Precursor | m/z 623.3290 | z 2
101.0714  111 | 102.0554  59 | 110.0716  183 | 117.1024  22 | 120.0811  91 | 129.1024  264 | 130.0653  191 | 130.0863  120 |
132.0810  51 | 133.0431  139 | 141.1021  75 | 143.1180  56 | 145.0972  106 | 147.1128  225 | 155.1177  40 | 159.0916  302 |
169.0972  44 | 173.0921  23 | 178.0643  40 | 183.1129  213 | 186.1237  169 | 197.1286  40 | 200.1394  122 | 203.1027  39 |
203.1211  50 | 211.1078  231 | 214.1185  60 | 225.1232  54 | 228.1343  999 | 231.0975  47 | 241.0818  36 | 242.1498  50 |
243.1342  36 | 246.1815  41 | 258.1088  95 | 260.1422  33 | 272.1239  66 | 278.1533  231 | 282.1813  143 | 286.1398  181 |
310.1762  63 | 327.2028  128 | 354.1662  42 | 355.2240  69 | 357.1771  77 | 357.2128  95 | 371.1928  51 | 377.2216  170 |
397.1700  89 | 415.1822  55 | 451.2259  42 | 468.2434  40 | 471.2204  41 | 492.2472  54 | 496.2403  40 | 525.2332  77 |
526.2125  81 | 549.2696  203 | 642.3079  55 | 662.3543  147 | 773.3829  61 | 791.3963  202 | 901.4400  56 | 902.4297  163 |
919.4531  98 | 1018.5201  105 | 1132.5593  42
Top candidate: INVQELGDVMK
Estimated probability: 99%
Modified residues: none; Formula: C53H92N14O18S; Bonds covered: 10 of 10; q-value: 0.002; Protein match: Calmodulin-like 5 (Calml5, A0ABK0LHY7); Species: Rattus norvegicus; Precursor neutral mass: 1244.643 Da; Order not fixed by the main ion series: none
Peak identities:
101.0714 immonium Q
102.0554 immonium E
129.1024 y1-H2O
130.0863 y1-NH3
147.1128 y1
186.1237 int(NV-CO)
200.1394 a2
211.1078 b2-NH3
214.1185 int(NV)
225.1232 int(EL-H2O)
228.1343 b2
243.1342 int(EL)
258.1088 int(QE)
260.1422 y2-H2O
272.1239 int(GDV)
278.1533 y2
286.1398 int(LGD)
310.1762 b3-NH3
327.2028 b3
357.1771 int(VQE)
371.1928 int(QEL)
377.2216 y3
415.1822 int(ELGD)
451.2259 y8-H2O++
471.2204 int(NVQE)
492.2472 y4
549.2696 y5
662.3543 y6
773.3829 y7-H2O
791.3963 y7
901.4400 y8-H2O
902.4297 y8-NH3
919.4531 y8
1018.5201 y9
1132.5593 y10

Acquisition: Sampled organism(s): Rattus norvegicus. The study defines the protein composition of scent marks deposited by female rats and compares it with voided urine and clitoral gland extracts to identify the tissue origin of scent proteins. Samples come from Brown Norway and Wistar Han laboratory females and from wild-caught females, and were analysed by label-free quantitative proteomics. Experimental condition: method: nanoLC-MS/MS, data-dependent acquisition, label-free. Digested with trypsin.